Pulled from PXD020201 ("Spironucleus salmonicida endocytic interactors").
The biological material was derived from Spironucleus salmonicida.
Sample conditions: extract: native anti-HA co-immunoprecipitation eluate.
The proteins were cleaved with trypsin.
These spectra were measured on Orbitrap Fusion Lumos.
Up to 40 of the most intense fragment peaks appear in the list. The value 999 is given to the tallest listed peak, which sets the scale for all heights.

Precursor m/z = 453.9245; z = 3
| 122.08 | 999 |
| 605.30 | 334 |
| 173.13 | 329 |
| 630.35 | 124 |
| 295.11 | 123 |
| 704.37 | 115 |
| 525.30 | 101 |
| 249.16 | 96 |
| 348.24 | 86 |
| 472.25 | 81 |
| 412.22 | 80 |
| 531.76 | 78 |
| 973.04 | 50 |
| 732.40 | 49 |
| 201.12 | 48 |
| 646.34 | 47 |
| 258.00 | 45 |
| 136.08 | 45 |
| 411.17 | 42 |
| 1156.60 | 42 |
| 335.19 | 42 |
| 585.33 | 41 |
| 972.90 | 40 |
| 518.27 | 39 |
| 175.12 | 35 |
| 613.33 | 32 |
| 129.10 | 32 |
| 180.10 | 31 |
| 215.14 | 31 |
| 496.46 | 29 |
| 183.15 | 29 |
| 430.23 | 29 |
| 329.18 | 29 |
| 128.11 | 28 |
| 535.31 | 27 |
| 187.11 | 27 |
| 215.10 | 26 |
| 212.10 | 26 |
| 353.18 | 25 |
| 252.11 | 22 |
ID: TVQTIIVSNTQR
Certainty: 99%
Chemical formula: C57H102N18O20
Calculated mass: 1358.7518 Da
Share of listed intensity explained: 32%
Bonds covered: 7 of 11
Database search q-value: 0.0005
Protein: Uncharacterized protein (SS50377_11109, V6M5T4)
Position in protein: 586-597
Taxon: Spironucleus salmonicida
Precursor neutral mass: 1358.752 Da
Order taken from the database: T1-V2, N9-Q11
Fragment matches: {"173.13": "a2", "175.12": "y1", "201.12": "b2", "329.18": "b3", "412.22": "b4-18", "430.23": "b4", "518.27": "y4", "525.30": "b5-18", "605.30": "y5", "704.37": "y6"}
Probable co-eluting peptide: TVVDNTFLHSTK/3 at m/z 454.57, with y3 335.19, y4 472.25, y5 585.33, y6 732.40